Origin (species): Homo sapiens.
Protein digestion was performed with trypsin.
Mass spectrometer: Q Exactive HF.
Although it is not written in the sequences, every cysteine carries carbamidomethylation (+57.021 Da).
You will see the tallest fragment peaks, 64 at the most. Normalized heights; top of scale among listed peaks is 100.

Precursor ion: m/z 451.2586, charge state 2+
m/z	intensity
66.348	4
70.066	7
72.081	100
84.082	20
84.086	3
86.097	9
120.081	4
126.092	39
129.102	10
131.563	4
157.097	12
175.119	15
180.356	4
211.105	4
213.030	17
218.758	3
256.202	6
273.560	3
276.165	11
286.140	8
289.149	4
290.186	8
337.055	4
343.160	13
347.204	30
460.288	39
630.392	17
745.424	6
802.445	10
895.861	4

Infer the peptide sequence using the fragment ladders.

The precursor, m/z 451.2586 with charge state 2+, has neutral mass 900.503 Da.

For the y series, read from the C-terminus and start from water plus a proton (19.018):
y1 175.119: +156.101 = R
y2 276.165: +101.046 = T
y3 347.204: +71.039 = A
y4 460.288: +113.084 = L/I
y ion 630.392: +170.104 = a gap, perhaps A + V, or G + L/I
y ion 745.424: +115.032 = D
y ion 802.445: +57.021 = G
Gap from the last y ion to MH+: 99.06 = V

Reading, N- to C-terminus: VGD[170.104]LATR (unresolved stretches are given as masses). Any L could be I.

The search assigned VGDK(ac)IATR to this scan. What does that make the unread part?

K(ac) accounts for the 170.104 gap (calc. 170.106).
The peptide's calculated mass is 900.503 Da.

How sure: 99%
Explained peaks: imm. V at 72.081, imm. L/I at 86.097, imm. K(ac)-17 at 126.092, a2 at 129.102, b2 at 157.097, y1 at 175.119, y2 at 276.165, internal-DK(ac) at 286.140, internal-GDK(ac) at 343.160, y3 at 347.204, y4 at 460.288, y5 at 630.392, y6 at 745.424, y7 at 802.445